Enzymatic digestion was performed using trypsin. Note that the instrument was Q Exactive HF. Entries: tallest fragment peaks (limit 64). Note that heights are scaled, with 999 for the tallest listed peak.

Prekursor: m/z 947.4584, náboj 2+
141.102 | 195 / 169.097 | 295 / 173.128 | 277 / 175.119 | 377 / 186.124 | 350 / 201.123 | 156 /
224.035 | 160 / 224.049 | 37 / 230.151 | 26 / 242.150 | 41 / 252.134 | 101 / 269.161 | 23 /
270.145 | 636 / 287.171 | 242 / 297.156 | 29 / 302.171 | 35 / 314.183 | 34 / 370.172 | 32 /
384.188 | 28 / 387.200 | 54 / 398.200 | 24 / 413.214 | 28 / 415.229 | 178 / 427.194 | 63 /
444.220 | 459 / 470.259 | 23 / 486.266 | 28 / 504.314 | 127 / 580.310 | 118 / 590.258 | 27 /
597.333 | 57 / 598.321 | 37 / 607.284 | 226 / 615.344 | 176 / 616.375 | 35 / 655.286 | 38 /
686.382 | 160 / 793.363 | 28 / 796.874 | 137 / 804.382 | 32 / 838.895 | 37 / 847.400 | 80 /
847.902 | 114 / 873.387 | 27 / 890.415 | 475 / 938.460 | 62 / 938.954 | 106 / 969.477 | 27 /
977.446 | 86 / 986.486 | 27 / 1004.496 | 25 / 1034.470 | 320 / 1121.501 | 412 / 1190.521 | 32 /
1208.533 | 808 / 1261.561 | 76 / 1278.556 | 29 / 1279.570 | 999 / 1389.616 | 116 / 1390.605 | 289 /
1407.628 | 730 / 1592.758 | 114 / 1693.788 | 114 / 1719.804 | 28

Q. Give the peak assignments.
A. 175.119: y1+ | 387.200: y3+ | 444.220: y4+ | 607.284: y5+ | 793.363: y6+ | 890.415: y7+ | 977.446: y8+ | 1034.470: y9+ | 1121.501: y10+ | 1208.533: y11+ | 1279.570: y12+ | 1407.628: y13+ | 1592.758: y14+ | 796.874: y14++ | 1693.788: y15+ | 847.400: y15++ | 201.123: b2+ | 302.171: b3+ | 615.344: b5+ | 686.382: b6+ | 1004.496: b10+ | 1719.804: b16+ | 370.172: y3-NH3+ | 427.194: y4-NH3+ | 590.258: y5-NH3+ | 873.387: y7-NH3+ | 1190.521: y11-H2O+ | 1261.561: y12-H2O+ | 1389.616: y13-H2O+ | 1390.605: y13-NH3+ | 838.895: y15-NH3++ | 470.259: b4-NH3+ | 597.333: b5-H2O+ | 598.321: b5-NH3+ | 986.486: b10-H2O+ | 173.128: a2+ | 938.460: precursor-H2O++ | 269.161: TK[Carbamidomethyl]-H2O internal | 287.171: TK[Carbamidomethyl] internal | 314.183: K[Carbamidomethyl]Q internal | 415.229: TK[Carbamidomethyl]Q internal | 486.266: TK[Carbamidomethyl]QA internal | 847.902: y15++ iso1 | 938.954: precursor-H2O++ iso1

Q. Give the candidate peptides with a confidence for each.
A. TVTK[Carbamidomethyl]QASSGSPWYGPDR
Conf.: fairly confident
Alternative assignments: none close